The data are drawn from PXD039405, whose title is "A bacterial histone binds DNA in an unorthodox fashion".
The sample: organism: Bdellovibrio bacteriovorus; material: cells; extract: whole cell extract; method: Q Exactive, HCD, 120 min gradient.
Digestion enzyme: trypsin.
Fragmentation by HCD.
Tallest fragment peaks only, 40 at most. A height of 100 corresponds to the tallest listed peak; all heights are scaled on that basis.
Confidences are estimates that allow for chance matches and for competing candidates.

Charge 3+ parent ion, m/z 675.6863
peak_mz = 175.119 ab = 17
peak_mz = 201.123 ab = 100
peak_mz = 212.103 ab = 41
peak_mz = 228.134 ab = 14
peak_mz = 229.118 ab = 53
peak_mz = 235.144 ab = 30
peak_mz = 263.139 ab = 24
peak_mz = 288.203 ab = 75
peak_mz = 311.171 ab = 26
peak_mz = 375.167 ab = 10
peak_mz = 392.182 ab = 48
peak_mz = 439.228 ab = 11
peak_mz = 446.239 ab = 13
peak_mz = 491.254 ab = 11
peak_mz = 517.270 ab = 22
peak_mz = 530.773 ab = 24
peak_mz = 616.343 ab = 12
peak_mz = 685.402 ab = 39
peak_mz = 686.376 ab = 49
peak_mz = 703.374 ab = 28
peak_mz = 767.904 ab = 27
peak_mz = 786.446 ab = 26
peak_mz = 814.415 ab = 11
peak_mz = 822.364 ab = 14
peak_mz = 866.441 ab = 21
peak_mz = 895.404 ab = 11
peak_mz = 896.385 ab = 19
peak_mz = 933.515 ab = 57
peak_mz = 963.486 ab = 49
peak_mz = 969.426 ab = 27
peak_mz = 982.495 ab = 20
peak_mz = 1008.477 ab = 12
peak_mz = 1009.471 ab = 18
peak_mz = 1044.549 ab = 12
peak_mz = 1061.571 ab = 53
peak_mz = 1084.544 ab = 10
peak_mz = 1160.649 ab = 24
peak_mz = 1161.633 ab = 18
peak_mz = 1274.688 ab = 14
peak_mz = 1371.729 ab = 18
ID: DIYVYPNVQFTPK[+57.0215]DIR
Reliability: moderate
Precursor neutral mass: 2024.037 Da
Matched peaks:
y1 175.119
y2 288.203
y5 685.402
y6 786.446
y7 933.515
y8 1061.571
y9 1160.649
y10 1274.688
y11 1371.729
y11++ 686.376
y12++ 767.904
b2 229.118
b3 392.182
b4 491.254
y8-NH3 1044.549
a2 201.123
int(PN) 212.103
int(VQ) 228.134
int(YV-CO) 235.144
int(YV) 263.139
int(PNV) 311.171
int(YPN) 375.167
int(PNVQ) 439.228